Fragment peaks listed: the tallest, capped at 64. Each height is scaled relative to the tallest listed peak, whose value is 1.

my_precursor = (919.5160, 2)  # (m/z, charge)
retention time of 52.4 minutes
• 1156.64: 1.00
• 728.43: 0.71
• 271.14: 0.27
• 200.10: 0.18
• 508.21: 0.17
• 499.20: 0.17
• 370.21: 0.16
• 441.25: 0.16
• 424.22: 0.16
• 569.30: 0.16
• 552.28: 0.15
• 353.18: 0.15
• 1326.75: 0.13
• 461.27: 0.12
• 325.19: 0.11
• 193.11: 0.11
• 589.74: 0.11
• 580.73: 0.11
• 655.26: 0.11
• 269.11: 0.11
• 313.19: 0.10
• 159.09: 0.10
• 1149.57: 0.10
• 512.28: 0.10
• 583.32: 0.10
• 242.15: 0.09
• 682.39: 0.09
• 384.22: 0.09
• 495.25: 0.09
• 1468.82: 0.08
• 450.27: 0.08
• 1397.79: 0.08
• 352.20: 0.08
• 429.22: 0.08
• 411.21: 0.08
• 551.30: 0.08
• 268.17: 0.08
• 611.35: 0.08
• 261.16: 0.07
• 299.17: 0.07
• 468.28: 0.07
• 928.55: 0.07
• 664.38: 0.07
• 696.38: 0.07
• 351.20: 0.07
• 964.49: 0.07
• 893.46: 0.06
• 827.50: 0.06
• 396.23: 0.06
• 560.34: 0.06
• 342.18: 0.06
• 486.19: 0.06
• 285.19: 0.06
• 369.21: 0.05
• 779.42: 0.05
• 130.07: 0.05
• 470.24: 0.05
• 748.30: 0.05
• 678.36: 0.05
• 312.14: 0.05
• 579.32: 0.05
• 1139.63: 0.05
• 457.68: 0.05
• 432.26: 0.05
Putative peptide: QAAVAAGIPMTVPAVTVNK - very high
Chemical formula: C81H140N22O24S; Monoisotopic mass: 1837.0132 Da; Share of listed intensity explained: 66%; Bonds covered: 13 of 18; Protein: Probable acetyl-CoA acetyltransferase (atoB, Q0RDD4); Location: 68-86; Protein's organism: Frankia alni; Order not shown by the fragments: Q1-A2, P9-M10, P13-A14, T16-V17, N18-K19
Matched peaks:
ion	m/z
y2	261.16
y4	461.27
y5	560.34
y7	728.43
y8	827.50
y9	928.55
y11	1156.64
y13	1326.75
y14	1397.79
y15	1468.82
b2	200.10
b3	271.14
b4	370.21
b5	441.25
b6	512.28
b7	569.30
b8	682.39
b4-18	352.20
b4-17	353.18
b5-17	424.22
b6-17	495.25
b7-18	551.30
b7-17	552.28
b8-18	664.38
b10-17	893.46
internal AAV	242.15
internal GIP	268.17
internal VAAG	299.17
internal AAVA	313.19
internal TVPA	369.21
internal PMTV	429.22
internal PAVTV	468.28

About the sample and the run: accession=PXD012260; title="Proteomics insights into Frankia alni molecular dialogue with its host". Biological source: Frankia alni ACN14a. Conditions of this sample: strain: ACN14a. The peptides come from proteins digested with trypsin. The mass spectrometer used for acquisition was Q Exactive.